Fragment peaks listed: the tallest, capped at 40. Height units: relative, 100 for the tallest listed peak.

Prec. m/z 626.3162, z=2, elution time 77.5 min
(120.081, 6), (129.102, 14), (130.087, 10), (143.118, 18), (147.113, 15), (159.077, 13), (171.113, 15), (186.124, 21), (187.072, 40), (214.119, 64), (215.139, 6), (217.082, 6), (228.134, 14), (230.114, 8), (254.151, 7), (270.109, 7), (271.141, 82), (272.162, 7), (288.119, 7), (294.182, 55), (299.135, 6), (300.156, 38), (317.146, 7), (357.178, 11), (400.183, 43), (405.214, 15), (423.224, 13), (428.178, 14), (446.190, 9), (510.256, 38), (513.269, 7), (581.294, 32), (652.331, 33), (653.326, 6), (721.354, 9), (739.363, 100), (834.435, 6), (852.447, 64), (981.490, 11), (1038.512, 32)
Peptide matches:
- (carb)-GLGEISAASEFK - 0.99
Monoisotopic mass: 1250.6143 Da; Mass error: +2.8 ppm; Share of listed intensity explained: 93%; Backbone bonds with an ion: 10 of 11; Protein: Neural cell adhesion molecule 1 (NCAM1, P13591); Protein positions: 593-604; Protein's organism: Homo sapiens; Observed mass: 1250.618 Da; Residues the ladder does not order: G1-L2
Peak assignments:
147.113: y1
294.182: y2
423.224: y3
510.256: y4
581.294: y5
652.331: y6
739.363: y7
852.447: y8
981.490: y9
1038.512: y10
214.119: b2
271.141: b3
400.183: b4
513.269: b5
129.102: y1-18
130.087: y1-17
405.214: y3-18
721.354: y7-18
834.435: y8-18
653.326: b7-18
186.124: a2
143.118: int LG-28
159.077: int SA
171.113: int LG
187.072: int GE
217.082: int SE
230.114: int SAA
254.151: int ISA-18
270.109: int ASE-18
272.162: int ISA
288.119: int ASE
300.156: int LGE
317.146: int SAAS
120.081: Imm-F

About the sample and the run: Organism of origin: Homo sapiens. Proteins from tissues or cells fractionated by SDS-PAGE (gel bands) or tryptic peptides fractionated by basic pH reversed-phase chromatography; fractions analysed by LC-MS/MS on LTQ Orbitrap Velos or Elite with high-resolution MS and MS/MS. Recorded for this sample: clinical group: histologically normal; time: fetal; material: brain; extract: basic reversed-phase peptide fractionation; method: basic reversed-phase fractionation, LTQ Orbitrap Elite; fraction: 14. The sample was digested using trypsin. Precursor fragmentation: HCD.